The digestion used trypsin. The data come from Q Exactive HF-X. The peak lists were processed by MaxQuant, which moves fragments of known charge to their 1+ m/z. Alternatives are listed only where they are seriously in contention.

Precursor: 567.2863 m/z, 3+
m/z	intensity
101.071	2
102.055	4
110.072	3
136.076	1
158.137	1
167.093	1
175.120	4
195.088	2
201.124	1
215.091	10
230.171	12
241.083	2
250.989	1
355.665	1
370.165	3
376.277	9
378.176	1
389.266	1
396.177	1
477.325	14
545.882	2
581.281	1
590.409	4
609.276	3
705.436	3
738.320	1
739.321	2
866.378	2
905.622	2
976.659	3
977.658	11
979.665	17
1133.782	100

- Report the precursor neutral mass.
  1698.837 Da, where the mass equals 3 times (m/z − 1.00728).

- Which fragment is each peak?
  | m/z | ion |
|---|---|
| 376.277 | y1 |
| 477.325 | y2 |
| 590.409 | y3 |
| 705.436 | y4 |
| 195.088 | b2 |
| 609.276 | b5 |
| 738.320 | b6 |
| 866.378 | b7 |
| 167.093 | a2 |
| 581.281 | a5 |
| 101.071 | immonium Q |
| 102.055 | immonium E |
| 110.072 | immonium H |
| 230.171 | tag ion |

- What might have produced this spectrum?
  GHREEEQEDLTK(+229.16) (prob. 0.99)

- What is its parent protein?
  SWI/SNF complex subunit SMARCC2 (SMARCC2, Q8TAQ2), residues 330 to 341.

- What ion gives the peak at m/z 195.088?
  The peak at m/z 195.088 comes from b2, that is, the first 2 residues (GH), charge 1+.

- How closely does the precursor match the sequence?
  Calculated m/z 567.2865 implies an error of -0.3 ppm.

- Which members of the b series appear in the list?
  b2, b5, b6 and b7.